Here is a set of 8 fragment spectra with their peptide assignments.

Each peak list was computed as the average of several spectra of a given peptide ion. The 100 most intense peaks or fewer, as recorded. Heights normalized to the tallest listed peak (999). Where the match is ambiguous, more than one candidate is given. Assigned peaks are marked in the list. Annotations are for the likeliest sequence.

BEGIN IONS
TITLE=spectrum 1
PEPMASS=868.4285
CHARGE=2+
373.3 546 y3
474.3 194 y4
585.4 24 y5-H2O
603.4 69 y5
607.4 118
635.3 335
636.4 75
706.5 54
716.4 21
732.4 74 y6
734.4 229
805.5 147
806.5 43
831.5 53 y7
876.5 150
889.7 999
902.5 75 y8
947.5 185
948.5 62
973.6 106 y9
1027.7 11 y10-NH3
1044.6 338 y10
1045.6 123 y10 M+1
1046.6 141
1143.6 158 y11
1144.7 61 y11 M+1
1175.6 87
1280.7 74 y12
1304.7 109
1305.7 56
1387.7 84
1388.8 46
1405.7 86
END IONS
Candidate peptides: {"ATGPEHVAAAVEETPEK": "secure"}
Calculated monoisotopic mass: 1734.8424 Da
Order not fixed by the main ion series: A1-E5, P15-K17

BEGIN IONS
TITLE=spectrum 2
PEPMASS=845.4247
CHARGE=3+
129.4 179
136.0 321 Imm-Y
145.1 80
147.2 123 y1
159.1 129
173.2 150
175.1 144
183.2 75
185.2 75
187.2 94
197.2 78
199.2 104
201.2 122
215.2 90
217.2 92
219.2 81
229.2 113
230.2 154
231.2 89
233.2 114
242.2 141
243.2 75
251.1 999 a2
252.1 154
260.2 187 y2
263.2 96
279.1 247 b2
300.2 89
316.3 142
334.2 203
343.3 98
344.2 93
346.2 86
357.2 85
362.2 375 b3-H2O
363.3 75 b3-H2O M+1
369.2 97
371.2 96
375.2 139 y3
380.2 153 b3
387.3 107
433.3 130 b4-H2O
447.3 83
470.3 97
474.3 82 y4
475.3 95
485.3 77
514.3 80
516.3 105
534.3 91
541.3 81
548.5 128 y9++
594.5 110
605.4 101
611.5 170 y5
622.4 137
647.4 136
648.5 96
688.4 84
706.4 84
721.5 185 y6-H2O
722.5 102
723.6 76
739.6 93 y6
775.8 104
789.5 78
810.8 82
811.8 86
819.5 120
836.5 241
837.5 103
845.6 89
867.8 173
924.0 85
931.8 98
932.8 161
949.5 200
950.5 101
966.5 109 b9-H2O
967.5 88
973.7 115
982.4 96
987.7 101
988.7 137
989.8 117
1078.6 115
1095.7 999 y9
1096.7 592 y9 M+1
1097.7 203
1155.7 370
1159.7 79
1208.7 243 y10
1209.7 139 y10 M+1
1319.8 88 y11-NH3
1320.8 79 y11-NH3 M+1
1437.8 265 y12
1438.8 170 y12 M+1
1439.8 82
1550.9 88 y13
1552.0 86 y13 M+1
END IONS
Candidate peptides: {"DYTASLDAFITQLPMQQHVDLK": "secure"}
Calculated monoisotopic mass: 2533.2523 Da
Order not fixed by the main ion series: D1-Y2, A4-F9, T11-Q12, P14-Q16

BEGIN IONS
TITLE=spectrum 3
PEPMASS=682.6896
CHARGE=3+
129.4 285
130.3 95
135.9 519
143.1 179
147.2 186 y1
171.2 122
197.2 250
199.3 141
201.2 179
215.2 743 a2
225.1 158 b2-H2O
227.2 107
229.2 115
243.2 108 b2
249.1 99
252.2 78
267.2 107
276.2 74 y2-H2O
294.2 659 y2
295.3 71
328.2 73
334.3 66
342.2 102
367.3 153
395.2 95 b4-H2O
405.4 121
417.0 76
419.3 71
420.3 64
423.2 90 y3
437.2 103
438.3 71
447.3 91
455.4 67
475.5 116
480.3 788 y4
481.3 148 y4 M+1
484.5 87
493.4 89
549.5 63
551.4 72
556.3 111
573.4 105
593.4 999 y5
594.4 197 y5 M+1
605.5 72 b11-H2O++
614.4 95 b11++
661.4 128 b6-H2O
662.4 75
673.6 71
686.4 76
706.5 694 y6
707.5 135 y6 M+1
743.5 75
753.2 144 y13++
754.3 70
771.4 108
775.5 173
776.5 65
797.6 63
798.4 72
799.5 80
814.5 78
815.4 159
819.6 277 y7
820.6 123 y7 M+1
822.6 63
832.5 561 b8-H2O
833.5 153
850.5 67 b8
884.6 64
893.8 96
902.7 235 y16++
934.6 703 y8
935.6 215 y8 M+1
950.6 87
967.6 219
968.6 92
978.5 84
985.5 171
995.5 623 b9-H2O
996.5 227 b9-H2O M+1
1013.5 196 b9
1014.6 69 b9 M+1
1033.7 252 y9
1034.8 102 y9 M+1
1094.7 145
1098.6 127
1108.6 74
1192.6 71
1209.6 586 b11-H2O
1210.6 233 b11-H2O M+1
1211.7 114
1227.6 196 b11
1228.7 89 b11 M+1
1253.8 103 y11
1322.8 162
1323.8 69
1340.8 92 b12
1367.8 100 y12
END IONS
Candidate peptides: {"ELGIEHNGYVDLLLGEFK": "secure"}
Calculated monoisotopic mass: 2045.0470 Da
Order not fixed by the main ion series: E1-L2, G3-E5

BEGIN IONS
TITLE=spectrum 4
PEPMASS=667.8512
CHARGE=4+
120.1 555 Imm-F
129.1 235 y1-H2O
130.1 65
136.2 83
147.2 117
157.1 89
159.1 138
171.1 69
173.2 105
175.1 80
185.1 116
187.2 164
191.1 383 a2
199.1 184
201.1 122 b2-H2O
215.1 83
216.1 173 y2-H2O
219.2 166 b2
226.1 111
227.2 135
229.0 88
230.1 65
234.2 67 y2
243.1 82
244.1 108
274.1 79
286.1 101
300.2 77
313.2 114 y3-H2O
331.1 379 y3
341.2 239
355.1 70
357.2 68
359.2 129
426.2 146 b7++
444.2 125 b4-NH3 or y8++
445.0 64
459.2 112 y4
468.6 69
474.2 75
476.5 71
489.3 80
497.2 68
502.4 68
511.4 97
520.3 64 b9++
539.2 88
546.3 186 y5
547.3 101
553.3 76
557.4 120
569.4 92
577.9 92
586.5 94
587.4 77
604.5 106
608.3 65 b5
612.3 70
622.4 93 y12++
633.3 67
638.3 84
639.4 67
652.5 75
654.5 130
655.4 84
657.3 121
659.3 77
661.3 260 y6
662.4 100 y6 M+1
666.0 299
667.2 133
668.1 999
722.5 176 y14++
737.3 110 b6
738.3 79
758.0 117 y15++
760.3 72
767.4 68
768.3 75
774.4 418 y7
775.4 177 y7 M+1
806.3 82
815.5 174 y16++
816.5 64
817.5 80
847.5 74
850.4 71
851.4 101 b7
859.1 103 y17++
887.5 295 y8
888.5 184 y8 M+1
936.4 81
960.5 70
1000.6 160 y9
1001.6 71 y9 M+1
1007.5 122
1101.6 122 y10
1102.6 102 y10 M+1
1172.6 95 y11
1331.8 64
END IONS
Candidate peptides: {"AFNKFENTSDALSAATLIIDSKPSK": "secure"}
Calculated monoisotopic mass: 2667.3756 Da
Order not fixed by the main ion series: A1-F2, N3-F5, L12-S13, S24-K25

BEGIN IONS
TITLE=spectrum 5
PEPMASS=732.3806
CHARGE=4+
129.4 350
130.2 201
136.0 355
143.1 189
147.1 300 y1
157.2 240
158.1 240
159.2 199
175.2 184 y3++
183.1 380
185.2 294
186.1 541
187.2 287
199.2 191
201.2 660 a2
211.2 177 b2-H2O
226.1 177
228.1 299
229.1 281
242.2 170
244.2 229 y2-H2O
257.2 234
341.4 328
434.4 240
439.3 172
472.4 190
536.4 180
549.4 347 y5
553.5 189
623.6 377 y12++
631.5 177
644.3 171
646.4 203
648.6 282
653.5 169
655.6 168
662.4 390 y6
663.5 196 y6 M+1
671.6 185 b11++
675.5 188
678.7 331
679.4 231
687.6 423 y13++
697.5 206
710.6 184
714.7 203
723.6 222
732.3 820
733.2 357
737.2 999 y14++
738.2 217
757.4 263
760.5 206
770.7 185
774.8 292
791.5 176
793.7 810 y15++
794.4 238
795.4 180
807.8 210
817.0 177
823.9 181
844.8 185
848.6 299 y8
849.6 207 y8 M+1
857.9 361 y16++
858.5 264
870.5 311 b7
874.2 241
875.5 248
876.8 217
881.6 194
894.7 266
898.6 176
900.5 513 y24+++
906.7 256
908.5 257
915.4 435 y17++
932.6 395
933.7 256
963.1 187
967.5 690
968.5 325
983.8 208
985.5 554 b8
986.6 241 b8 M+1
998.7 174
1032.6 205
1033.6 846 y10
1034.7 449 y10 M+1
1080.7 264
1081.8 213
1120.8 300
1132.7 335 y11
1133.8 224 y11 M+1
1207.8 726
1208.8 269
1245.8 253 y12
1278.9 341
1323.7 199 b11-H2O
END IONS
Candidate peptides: {"EVLQREDDLNEIVQLVGKDALAESDK": "secure"}
Calculated monoisotopic mass: 2925.4931 Da
Protein: V-type proton ATPase catalytic subunit A (P49087)
Protein positions: 422-447
Order not fixed by the main ion series: E1-V2, L3-D7, G17-K18, D19-A20, A22-E23, S24-D25

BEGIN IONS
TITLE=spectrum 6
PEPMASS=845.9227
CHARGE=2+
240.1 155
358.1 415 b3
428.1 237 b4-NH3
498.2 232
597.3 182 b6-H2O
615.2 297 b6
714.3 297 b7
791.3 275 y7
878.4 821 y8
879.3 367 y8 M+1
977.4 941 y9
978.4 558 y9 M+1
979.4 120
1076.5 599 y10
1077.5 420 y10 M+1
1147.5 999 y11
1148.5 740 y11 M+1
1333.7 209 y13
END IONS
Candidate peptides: {"DLESVAVVSTELDDAK": "probable"}
Calculated monoisotopic mass: 1689.8309 Da
Order not fixed by the main ion series: D1-E3, S4-V5, T10-K16

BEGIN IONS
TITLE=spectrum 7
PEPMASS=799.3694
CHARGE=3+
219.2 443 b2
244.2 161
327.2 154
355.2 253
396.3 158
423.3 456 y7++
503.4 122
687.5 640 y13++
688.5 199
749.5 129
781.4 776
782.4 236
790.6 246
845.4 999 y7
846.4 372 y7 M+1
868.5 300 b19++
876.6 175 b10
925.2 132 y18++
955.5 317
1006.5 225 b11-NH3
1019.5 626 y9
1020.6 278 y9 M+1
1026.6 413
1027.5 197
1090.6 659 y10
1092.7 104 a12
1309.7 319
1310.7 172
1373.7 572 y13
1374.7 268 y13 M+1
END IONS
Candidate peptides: {"FAANSGTAVGFPSVASSPSDSM[Oxidation]HR": "probable"}
Calculated monoisotopic mass: 2395.0863 Da
Order not fixed by the main ion series: F1-A2, A3-G6, T7-G10, P12-V14, P18-S19, D20-R24

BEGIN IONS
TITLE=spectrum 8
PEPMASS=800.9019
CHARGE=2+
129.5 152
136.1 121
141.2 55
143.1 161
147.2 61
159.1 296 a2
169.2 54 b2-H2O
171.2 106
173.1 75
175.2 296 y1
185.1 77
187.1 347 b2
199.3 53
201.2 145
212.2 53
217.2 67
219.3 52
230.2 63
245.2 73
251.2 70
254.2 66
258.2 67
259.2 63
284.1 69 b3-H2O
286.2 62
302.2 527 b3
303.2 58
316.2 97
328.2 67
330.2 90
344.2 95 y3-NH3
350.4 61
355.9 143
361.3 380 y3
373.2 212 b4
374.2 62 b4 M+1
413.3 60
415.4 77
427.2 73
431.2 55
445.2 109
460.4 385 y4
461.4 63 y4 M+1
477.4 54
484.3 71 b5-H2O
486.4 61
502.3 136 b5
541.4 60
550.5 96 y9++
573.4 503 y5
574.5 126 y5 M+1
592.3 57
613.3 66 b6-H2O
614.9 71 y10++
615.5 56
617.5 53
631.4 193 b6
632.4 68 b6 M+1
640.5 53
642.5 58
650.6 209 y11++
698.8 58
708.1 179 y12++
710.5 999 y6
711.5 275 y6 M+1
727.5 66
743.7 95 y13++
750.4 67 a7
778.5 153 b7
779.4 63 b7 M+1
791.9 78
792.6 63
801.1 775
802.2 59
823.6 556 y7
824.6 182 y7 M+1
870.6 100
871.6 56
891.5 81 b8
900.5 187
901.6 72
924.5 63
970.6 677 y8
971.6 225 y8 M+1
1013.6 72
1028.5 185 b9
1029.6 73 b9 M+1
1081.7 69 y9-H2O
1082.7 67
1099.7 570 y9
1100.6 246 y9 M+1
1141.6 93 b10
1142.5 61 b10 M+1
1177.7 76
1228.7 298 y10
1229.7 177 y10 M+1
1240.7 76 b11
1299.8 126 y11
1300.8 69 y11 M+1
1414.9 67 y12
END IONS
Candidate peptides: {"DADAEEFLHLVSVR": "secure"}
Calculated monoisotopic mass: 1599.7893 Da
Order not fixed by the main ion series: S12-V13

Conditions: The sample under study is from Zea mays. MS2 fragmentation method: HCD. Expect fragment mass errors of up to 0.5 m/z.